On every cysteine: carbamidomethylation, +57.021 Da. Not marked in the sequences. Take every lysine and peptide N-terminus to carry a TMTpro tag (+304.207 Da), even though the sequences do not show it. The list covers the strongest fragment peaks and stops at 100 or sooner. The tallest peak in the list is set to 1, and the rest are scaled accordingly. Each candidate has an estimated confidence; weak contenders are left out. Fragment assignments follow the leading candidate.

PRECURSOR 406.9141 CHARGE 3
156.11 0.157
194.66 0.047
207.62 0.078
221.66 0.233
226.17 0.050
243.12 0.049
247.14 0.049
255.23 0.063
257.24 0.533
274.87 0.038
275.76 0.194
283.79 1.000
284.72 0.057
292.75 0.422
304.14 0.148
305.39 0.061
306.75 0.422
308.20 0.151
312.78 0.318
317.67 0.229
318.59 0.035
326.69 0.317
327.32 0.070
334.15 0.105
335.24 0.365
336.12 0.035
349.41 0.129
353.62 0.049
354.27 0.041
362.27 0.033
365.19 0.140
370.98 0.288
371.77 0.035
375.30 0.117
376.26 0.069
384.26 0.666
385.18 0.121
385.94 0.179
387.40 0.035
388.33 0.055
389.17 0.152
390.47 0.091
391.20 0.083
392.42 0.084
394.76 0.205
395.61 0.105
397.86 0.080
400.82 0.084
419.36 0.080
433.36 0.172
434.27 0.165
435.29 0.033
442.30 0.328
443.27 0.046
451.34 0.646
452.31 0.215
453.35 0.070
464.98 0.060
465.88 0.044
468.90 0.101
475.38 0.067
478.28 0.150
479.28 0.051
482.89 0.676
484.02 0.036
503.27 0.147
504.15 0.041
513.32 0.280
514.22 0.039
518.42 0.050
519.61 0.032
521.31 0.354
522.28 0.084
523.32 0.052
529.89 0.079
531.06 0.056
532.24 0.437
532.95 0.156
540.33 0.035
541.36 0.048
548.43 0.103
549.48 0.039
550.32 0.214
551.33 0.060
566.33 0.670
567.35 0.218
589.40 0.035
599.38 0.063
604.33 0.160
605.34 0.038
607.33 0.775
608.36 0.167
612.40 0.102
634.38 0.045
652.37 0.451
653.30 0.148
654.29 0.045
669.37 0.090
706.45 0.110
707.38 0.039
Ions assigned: 156.11 -> y1 +H | 255.23 -> y2 +V | 354.27 -> y3 +V | 550.32 -> y5 +PV | 275.76 -> y5²⁺ | 607.33 -> y6 +G | 304.14 -> y6²⁺ | 706.45 -> y7 +V | 389.17 -> y8²⁺ +A | 442.30 -> b1 +H | 221.66 -> b1²⁺ | 513.32 -> b2 +A | 257.24 -> b2²⁺ | 612.40 -> b3 +V | 306.75 -> b3²⁺ | 669.37 -> b4 +G | 335.24 -> b4²⁺ | 433.36 -> b6²⁺ +PV | 482.89 -> b7²⁺ +V | 532.24 -> b8²⁺ +V | 443.27 -> b1+i | 514.22 -> b2+i | 551.33 -> y5+i | 608.36 -> y6+i | 707.38 -> y7+i
Putative IDs:
- HAVGPVVVH: near certain
Chemical formula: C50[13C]7H92N14[15N]2O13; Calculated monoisotopic mass: 1217.7205 Da; Backbone bonds with an ion: 7 of 8; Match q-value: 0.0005; Peptide ends: one end was not made by the enzyme

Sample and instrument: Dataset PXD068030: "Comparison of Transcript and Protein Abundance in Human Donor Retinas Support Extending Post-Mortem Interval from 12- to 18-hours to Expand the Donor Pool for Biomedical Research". Taxon: Homo sapiens. Proteins were cut into peptides with trypsin. The peptide ions were fragmented by CID; the mass spectrometer was Orbitrap Eclipse. Expect fragment mass errors of up to 0.5 m/z.